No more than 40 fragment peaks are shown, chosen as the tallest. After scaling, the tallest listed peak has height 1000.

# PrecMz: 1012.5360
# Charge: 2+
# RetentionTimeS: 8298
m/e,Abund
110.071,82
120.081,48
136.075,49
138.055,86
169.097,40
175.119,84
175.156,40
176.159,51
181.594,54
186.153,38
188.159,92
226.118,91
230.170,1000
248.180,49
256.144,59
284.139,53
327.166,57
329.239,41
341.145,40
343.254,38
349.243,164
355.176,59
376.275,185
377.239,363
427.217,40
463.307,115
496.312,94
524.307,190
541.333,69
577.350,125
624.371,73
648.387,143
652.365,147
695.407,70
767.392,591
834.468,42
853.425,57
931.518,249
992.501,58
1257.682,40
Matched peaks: 120.081 is F immonium, 226.118 is PQ internal, 230.170 is whole tag, 256.144 is PW-28 internal, 284.139 is PW internal, 327.166 is PQT internal, 341.145 is QDP internal, 349.243 is a1, 355.176 is PWA internal, 376.275 is y1, 377.239 is b1, 463.307 is y2, 496.312 is a2, 524.307 is b2, 577.350 is y3, 624.371 is a3, 648.387 is y4, 652.365 is b3, 767.392 is b4, 834.468 is y5, 931.518 is y6, 992.501 is b6, 1257.682 is y9
Call: [+229.1629]-FFQDPQTPWANSK[+229.1629] (0.99)
Chemical formula: C89[13C]8H140N20[15N]2O25; Bond coverage: 11 of 12; Stretches of unproven order: P5-Q6

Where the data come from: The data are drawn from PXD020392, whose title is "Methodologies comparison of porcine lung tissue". The sample was obtained from Sus scrofa domesticus. The sample: material: lung tissue; tmt mix: control and hydrogen sulfide inhalation lung samples; fraction: fraction 4. Protease: trypsin. Fragmentation: HCD; instrument: Orbitrap Fusion Lumos.